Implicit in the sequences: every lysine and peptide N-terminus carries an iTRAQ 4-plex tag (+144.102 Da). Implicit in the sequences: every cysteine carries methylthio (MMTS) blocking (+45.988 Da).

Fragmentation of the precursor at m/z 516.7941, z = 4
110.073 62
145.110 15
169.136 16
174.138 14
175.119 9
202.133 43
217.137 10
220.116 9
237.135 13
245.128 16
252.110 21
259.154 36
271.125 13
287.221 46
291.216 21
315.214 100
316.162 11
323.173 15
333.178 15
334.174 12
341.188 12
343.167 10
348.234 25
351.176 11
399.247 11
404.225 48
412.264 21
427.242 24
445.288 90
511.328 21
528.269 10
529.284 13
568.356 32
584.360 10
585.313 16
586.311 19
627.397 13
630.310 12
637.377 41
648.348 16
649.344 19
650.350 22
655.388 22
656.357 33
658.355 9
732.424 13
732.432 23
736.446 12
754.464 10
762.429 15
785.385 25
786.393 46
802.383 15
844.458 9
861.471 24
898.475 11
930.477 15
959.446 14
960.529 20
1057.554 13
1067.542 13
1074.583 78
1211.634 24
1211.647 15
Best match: GIPVGSVVHNVEMRPGK, 0.99
Molecular formula: C85[13C]6H154N26[15N]2O24S | Theoretical neutral mass: 2063.1553 Da | Mass error: -3.9 ppm | Explained intensity: 58% | Species: Acidithiobacillus ferrooxidans
Peaks accounted for:
315.214 → b2
445.288 → y3
1074.583 → y8
110.073 → immonium H
287.221 → a2
202.133 → b1
637.377 → b6-H2O
568.356 → b5
348.234 → y2
861.471 → y6
732.432 → y5
655.388 → b6
252.110 → int(HN)
412.264 → b3
511.328 → b4
291.216 → y1
960.529 → y7
145.110 → whole tag
1211.647 → y9
174.138 → a1
237.135 → int(VH)
529.284 → y8-NH3(2+)
627.397 → a6
1057.554 → y8-NH3
736.446 → b7-H2O
351.176 → int(VHN)
754.464 → b7
584.360 → y4-NH3
844.458 → y6-NH3
658.355 → b12-NH3(2+)

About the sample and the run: This sample is of Acidithiobacillus ferrooxidans ATCC 53993 origin. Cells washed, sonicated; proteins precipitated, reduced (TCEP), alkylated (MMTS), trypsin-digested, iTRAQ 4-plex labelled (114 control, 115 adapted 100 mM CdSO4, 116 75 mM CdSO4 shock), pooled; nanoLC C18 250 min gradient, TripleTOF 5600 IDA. Conditions of this sample: strain: ATCC 53993; material: cells; itraq mix: control (114), adapted to 100 mM CdSO4 (115), 60 min shock in 75 mM CdSO4 (116). The digest was prepared with trypsin. The instrument in this experiment was TripleTOF 5600.